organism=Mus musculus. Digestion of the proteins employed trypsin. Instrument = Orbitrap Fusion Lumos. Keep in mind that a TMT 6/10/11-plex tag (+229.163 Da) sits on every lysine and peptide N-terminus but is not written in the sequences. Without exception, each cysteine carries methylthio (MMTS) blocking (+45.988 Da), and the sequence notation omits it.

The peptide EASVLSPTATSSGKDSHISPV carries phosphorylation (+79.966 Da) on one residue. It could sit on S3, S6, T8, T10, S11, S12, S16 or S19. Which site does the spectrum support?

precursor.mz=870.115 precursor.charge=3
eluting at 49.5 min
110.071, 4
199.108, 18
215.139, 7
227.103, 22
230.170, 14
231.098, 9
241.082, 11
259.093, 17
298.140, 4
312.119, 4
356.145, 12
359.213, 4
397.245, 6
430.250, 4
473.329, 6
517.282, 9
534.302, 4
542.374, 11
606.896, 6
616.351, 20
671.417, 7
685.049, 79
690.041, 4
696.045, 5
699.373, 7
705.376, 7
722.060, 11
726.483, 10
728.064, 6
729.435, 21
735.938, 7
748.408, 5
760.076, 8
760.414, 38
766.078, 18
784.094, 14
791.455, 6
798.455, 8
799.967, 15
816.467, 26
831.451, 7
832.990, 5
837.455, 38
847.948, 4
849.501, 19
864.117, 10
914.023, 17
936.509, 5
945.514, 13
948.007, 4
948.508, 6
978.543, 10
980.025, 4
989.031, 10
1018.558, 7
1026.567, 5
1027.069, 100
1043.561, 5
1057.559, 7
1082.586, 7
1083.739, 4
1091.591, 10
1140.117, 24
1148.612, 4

The assignment to S19 agrees with b(16)++ at 989.031 and b(17)++ at 1057.559, while the assignment to S16 does not. The ions b(15)++ at 945.514, b(16)++ at 989.031 and b(17)++ at 1057.559 fit S19 and not S12. S19 accounts for b(15)++ at 945.514, b(16)++ at 989.031 and b(17)++ at 1057.559, which S11 cannot do. The modified site is S19, giving EASVLSPTATSSGKDSHIS[Phospho]PV.

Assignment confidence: high
Peak annotations:
  837.46 precursor-H3PO4+++
  816.47 b(6)
  729.44 b(5)
  616.35 b(4)
  230.17 whole tag
  945.51 b(15)++
  864.12 precursor-H2O+++
  989.03 b(16)++
  517.28 b(3)
  798.46 b(6)-H2O
  1057.56 b(17)++
  215.14 y(2)
  397.25 y(4)-H3PO4
  948.51 y(17)-H3PO4++ isotope
  936.51 b(15)-H2O++
  359.21 b(1)
  534.30 y(5)-H3PO4
  847.95 y(15)-H3PO4++
  110.07 imm H
  948.01 y(17)-H3PO4++
  1148.61 b(19)-H3PO4++
  980.03 b(16)-H2O++
  430.25 b(2)